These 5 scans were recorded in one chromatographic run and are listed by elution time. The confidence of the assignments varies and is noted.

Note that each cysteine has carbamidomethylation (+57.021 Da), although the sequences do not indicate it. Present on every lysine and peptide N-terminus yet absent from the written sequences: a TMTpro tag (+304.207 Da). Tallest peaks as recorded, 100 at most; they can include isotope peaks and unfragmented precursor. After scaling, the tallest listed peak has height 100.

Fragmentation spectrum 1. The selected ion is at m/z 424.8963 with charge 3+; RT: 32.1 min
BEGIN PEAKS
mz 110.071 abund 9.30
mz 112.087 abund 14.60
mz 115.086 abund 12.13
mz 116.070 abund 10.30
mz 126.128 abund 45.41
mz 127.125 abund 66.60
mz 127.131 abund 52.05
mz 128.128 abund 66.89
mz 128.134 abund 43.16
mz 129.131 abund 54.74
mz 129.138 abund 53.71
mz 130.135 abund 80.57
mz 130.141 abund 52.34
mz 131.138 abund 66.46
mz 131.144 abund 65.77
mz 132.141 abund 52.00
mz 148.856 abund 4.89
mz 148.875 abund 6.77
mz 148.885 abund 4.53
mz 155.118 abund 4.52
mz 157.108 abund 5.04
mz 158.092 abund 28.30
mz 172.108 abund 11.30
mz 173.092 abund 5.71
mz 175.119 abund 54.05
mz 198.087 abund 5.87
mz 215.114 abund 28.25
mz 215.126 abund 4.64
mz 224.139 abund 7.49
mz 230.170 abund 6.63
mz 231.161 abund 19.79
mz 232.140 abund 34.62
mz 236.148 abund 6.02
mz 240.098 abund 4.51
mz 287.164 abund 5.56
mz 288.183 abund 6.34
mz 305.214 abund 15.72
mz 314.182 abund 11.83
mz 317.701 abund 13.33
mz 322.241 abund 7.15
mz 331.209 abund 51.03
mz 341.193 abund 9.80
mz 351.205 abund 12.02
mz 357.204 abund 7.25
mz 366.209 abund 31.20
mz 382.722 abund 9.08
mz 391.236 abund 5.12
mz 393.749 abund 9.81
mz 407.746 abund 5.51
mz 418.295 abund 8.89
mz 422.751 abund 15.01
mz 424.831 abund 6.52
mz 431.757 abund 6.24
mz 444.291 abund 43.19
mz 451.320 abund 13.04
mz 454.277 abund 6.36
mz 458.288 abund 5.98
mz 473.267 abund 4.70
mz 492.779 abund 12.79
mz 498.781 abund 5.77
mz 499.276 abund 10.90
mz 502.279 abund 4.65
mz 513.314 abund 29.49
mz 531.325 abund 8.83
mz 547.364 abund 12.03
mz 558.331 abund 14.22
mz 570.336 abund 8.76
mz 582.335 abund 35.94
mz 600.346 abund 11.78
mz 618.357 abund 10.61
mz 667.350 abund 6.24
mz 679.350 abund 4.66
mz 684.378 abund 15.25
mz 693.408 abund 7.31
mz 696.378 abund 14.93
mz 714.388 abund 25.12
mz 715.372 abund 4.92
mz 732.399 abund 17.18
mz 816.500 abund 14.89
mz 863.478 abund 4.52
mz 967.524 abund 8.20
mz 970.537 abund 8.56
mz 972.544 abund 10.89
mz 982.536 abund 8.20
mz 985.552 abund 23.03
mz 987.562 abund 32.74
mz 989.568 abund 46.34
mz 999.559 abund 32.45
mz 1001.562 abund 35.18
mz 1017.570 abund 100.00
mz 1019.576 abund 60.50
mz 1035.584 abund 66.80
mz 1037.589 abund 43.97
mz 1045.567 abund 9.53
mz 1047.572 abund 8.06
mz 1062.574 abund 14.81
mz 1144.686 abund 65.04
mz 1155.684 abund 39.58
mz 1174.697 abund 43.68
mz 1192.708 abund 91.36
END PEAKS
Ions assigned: 112.09 imm(R-NH3), 126.13 reporter ion, 127.13 reporter ion, 127.13 reporter ion, 128.13 reporter ion, 128.13 reporter ion, 129.13 reporter ion, 129.14 reporter ion, 130.14 reporter ion, 130.14 reporter ion, 131.14 reporter ion, 131.14 reporter ion, 132.14 reporter ion, 157.11 y1-H2O, 158.09 y1-NH3, 175.12 y1, 215.11 y2-NH3, 231.16 b1 2+, 232.14 y2, 288.18 b2 2+, 305.21 intact tag, 314.18 y3-NH3, 331.21 y3, 366.21 b4-H3PO4 2+, 422.75 b5-H3PO4 2+, 444.29 y4, 513.31 y5-H3PO4, 547.36 a2, 558.33 b2-NH3, 600.35 y6-H3PO4, 714.39 y7-H3PO4
Best match: RNSS(+79.97)LVGR 0.60; alternatively RNS(+79.97)SLVGR 0.40
These differ only in where the modification sits.
Precursor neutral mass: 1271.667 Da

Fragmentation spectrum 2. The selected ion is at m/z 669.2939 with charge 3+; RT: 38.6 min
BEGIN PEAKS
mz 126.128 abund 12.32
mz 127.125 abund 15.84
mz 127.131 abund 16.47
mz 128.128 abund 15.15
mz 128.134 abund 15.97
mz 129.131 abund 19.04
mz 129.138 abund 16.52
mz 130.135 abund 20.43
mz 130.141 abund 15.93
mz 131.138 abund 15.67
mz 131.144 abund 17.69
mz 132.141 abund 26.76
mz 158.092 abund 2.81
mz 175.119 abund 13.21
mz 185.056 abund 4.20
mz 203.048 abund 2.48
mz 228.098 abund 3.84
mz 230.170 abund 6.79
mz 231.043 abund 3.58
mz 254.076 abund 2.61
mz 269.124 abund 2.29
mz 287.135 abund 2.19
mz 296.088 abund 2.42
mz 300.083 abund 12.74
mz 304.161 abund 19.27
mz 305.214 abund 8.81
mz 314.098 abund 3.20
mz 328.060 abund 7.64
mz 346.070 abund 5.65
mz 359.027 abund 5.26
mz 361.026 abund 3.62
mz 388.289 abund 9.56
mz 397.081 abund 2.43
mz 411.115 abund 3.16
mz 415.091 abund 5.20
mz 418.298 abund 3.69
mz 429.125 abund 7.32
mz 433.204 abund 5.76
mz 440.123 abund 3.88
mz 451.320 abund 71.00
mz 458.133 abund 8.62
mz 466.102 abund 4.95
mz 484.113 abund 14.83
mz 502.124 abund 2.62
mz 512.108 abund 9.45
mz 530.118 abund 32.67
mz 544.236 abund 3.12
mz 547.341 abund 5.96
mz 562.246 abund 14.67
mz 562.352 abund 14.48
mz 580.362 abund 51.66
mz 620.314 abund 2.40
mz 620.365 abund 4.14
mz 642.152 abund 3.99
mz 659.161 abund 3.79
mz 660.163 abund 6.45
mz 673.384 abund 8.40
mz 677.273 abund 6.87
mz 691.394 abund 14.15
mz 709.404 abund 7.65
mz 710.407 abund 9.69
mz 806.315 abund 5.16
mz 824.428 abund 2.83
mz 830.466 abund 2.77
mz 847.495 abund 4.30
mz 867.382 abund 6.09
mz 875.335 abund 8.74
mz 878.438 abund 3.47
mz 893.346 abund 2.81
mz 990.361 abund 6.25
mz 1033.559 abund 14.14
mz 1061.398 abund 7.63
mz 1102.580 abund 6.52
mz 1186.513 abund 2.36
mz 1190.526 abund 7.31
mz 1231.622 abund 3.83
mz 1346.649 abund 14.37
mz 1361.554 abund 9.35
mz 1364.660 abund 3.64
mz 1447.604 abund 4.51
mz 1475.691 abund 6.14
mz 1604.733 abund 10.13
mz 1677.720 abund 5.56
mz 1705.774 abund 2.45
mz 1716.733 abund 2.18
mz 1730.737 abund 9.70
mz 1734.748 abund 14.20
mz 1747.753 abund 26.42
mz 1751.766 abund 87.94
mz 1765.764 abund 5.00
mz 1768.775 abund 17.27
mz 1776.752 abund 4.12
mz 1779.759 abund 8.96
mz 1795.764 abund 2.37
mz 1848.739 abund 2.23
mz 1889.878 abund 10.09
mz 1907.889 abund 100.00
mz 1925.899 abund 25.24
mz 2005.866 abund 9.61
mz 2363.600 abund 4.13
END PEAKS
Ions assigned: 126.13 reporter ion, 127.13 reporter ion, 127.13 reporter ion, 128.13 reporter ion, 128.13 reporter ion, 129.13 reporter ion, 129.14 reporter ion, 130.14 reporter ion, 130.14 reporter ion, 131.14 reporter ion, 131.14 reporter ion, 132.14 reporter ion, 158.09 y1-NH3, 175.12 y1, 287.14 y2-NH3, 304.16 y2, 305.21 intact tag, 418.30 b1, 433.20 y3, 544.24 y4-H2O, 547.34 b2, 562.25 y4, 673.38 b4-H2O, 677.27 y5, 691.39 b4, 806.32 y6, 830.47 b5-NH3, 847.50 b5, 875.34 y7-H3PO4, 990.36 y8-H3PO4, 1033.56 b7, 1061.40 y9-H3PO4, 1102.58 b8-H3PO4, 1231.62 b9-H3PO4, 1346.65 b10-H3PO4, 1361.55 y12-H3PO4, 1475.69 b11-H3PO4, 1604.73 b12-H3PO4, 2005.87 precursor
Best match: LESGRADS(+79.97)EDEEER 0.99
Theoretical neutral mass: 2004.8598 Da | Precursor neutral mass: 2004.860 Da

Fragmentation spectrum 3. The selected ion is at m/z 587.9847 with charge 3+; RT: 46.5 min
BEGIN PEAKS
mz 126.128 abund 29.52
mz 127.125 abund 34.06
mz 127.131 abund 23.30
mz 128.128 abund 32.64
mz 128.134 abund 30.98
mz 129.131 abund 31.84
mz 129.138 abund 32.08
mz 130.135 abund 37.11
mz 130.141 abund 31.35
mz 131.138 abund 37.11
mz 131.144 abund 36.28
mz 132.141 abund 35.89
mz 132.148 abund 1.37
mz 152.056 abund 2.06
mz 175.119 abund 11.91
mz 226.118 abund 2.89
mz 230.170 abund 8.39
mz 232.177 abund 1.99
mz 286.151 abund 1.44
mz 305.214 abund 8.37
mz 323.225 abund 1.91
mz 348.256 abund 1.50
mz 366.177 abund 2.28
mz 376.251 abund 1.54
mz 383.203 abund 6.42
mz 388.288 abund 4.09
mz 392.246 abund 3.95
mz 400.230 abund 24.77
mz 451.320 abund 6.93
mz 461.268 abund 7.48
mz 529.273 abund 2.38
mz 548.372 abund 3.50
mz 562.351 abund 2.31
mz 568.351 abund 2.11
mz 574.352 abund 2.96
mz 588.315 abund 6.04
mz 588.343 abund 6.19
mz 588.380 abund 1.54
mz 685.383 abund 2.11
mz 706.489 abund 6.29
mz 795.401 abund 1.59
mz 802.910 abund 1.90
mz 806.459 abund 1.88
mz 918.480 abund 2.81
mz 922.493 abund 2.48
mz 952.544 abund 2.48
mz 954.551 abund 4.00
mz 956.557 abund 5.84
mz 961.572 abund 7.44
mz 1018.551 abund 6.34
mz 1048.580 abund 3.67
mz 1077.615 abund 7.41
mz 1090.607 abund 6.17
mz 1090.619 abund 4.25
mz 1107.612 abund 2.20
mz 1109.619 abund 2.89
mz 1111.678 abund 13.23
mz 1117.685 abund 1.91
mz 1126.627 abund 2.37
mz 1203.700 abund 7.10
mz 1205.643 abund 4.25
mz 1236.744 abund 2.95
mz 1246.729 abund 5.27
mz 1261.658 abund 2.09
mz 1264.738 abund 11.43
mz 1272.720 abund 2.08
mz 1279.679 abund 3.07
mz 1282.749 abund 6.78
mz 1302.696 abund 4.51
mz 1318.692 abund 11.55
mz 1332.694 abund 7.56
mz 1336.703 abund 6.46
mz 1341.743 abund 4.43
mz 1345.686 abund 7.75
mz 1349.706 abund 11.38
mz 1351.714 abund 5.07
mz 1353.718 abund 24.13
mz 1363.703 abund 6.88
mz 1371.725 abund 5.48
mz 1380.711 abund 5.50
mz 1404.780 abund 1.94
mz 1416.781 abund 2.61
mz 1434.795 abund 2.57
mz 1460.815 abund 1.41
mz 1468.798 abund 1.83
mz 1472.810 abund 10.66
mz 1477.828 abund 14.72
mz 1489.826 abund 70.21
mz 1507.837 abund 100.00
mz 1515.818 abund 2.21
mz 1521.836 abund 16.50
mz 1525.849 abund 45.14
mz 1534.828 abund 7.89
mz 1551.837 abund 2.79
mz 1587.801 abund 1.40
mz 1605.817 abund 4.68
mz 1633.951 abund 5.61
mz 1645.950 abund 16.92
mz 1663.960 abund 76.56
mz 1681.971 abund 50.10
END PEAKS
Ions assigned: 126.13 reporter ion, 127.13 reporter ion, 127.13 reporter ion, 128.13 reporter ion, 128.13 reporter ion, 129.13 reporter ion, 129.14 reporter ion, 130.14 reporter ion, 130.14 reporter ion, 131.14 reporter ion, 131.14 reporter ion, 132.14 reporter ion, 132.15 reporter ion, 175.12 y1, 286.15 y2-NH3, 305.21 intact tag, 383.20 y3-NH3, 392.25 b1, 400.23 y3, 461.27 b2-H3PO4, 529.27 y4, 568.35 b5-H3PO4 2+, 574.35 b3-H3PO4, 961.57 y5, 1090.62 y6, 1203.70 y7, 1264.74 b6-H3PO4, 1272.72 y8-H3PO4, 1345.69 b6-NH3
Best match: SS(+79.97)LEKEPQR 0.95
Theoretical neutral mass: 1760.9319 Da | Precursor neutral mass: 1760.932 Da

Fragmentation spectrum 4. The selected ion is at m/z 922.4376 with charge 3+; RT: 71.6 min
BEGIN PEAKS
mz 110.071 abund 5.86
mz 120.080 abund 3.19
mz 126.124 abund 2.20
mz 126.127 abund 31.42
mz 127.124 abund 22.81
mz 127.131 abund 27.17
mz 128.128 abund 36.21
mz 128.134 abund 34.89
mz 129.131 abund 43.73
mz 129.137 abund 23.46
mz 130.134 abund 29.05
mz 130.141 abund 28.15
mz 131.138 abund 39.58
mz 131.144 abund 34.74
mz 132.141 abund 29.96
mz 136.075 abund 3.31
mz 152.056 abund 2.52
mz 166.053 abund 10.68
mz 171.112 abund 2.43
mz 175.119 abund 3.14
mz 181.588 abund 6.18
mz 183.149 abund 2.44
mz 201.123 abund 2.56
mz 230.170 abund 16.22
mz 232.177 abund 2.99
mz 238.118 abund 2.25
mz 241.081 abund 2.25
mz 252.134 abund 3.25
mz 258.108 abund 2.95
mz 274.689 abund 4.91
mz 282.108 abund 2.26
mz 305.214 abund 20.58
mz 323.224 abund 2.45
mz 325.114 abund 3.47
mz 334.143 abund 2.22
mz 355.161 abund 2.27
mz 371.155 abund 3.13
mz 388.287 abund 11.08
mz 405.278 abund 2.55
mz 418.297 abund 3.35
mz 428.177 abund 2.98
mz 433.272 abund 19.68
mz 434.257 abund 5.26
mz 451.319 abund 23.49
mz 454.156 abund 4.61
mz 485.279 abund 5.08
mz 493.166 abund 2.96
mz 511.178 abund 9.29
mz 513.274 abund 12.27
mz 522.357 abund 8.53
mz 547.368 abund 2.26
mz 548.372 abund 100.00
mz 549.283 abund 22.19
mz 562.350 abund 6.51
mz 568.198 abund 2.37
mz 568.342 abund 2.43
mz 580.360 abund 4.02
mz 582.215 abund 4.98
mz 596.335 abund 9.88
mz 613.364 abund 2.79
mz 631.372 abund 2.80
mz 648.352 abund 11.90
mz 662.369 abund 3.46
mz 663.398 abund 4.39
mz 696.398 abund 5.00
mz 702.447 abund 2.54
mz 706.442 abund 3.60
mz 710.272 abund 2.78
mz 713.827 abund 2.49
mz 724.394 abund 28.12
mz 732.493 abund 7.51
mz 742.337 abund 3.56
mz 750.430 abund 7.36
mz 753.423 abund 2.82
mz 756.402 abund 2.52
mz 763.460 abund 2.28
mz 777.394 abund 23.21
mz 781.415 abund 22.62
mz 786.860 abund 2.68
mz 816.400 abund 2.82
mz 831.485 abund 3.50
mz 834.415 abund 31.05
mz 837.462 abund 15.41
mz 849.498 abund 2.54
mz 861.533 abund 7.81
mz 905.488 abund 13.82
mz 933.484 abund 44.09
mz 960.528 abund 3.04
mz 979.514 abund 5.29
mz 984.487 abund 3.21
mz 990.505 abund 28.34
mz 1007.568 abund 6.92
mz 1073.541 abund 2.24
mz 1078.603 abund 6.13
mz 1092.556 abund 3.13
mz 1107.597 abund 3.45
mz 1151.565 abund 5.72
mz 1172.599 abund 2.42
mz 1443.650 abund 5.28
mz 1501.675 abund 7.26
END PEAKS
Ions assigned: 126.12 reporter ion, 126.13 reporter ion, 127.12 reporter ion, 127.13 reporter ion, 128.13 reporter ion, 128.13 reporter ion, 129.13 reporter ion, 129.14 reporter ion, 130.13 reporter ion, 130.14 reporter ion, 131.14 reporter ion, 131.14 reporter ion, 132.14 reporter ion, 171.11 internal GL, 201.12 internal LS, 258.11 internal EGA, 274.69 y2 2+, 305.21 intact tag, 434.26 b1, 451.32 y1, 548.37 y2, 549.28 b2, 648.35 b3, 663.40 y3, 750.43 y4, 777.39 b4, 816.40 b5-H2O, 834.42 b5, 837.46 y5, 905.49 a6, 933.48 b6, 990.51 b7, 1007.57 y7, 1073.54 b8-H2O, 1078.60 y8
Best match: EDVEGVGTS(+79.97)DGEGAAGLSSDPK 0.70; alternatively EDVEGVGT(+79.97)SDGEGAAGLSSDPK 0.25
These differ only in where the modification sits.
Precursor neutral mass: 2764.291 Da

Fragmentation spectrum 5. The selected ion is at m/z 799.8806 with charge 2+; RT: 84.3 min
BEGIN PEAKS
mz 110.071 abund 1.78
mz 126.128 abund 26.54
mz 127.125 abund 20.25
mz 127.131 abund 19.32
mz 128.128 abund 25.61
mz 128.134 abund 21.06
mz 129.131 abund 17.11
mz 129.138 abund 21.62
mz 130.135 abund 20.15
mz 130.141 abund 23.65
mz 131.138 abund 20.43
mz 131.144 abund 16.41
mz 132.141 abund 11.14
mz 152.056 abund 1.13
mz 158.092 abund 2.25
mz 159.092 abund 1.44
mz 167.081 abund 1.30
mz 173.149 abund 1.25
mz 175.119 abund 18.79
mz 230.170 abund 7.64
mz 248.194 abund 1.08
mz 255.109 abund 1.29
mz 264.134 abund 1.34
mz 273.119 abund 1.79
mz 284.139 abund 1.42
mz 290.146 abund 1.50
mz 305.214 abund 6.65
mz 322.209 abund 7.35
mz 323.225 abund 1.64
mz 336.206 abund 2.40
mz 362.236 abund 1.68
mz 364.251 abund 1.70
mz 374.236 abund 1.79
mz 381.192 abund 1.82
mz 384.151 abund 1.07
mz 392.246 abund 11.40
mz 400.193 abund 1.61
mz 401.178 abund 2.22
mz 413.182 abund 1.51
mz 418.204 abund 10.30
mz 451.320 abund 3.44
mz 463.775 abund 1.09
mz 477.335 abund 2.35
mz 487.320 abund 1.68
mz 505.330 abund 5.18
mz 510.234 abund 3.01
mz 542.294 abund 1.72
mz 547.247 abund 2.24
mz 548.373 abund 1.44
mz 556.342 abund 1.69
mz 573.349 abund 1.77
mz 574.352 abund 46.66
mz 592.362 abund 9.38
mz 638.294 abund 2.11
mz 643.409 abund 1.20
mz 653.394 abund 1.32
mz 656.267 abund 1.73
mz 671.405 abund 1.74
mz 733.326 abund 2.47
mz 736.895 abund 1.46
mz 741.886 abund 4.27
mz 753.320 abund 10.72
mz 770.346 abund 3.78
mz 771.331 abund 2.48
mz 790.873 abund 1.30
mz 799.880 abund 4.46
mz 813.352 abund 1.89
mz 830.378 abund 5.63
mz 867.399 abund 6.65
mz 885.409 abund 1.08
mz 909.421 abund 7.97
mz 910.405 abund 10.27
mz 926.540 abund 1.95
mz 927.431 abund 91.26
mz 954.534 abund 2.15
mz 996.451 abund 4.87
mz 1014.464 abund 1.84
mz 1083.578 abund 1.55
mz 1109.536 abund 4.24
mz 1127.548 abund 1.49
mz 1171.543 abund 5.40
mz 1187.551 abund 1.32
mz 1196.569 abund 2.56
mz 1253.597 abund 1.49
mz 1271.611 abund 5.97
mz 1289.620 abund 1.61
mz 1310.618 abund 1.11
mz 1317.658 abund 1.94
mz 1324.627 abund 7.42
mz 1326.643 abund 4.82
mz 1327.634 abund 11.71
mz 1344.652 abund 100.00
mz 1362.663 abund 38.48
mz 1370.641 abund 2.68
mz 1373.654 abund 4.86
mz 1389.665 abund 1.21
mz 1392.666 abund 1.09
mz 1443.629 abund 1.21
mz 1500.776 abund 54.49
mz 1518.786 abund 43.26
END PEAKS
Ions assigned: 126.13 reporter ion, 127.13 reporter ion, 127.13 reporter ion, 128.13 reporter ion, 128.13 reporter ion, 129.13 reporter ion, 129.14 reporter ion, 130.14 reporter ion, 130.14 reporter ion, 131.14 reporter ion, 131.14 reporter ion, 132.14 reporter ion, 158.09 y1-NH3, 159.09 imm(W), 175.12 y1, 273.12 y2-NH3, 290.15 y2, 305.21 intact tag, 364.25 a1, 381.19 internal PPW, 392.25 b1, 400.19 y3-H2O, 401.18 y3-NH3, 413.18 internal PWE, 418.20 y3, 477.34 a2, 487.32 b2-H2O, 505.33 b2, 510.23 internal PPWE, 547.25 y4, 574.35 b3-H3PO4, 638.29 internal PPWEQ, 656.27 internal PWEQD, 671.41 b4-H3PO4, 733.33 y5, 753.32 internal PPWEQD, 790.87 precursor-H2O 2+, 799.88 precursor 2+, 813.35 y6-NH3, 830.38 y6, 909.42 y7-H2O, 910.41 y7-NH3, 927.43 y7, 954.53 b6-H3PO4, 996.45 y8-H3PO4, 1083.58 b7-H3PO4, 1109.54 y9-H3PO4
Best match: SLS(+79.97)PPWEQDR 0.99
Theoretical neutral mass: 1597.7462 Da | Precursor neutral mass: 1597.747 Da

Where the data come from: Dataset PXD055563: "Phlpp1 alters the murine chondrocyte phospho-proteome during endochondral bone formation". Taxonomy: Mus musculus. The sample: material: chondrocytes; extract: phosphopeptide enriched (Fe-NTA); fraction: 04. Proteolysis: trypsin. The data come from Orbitrap Fusion Lumos.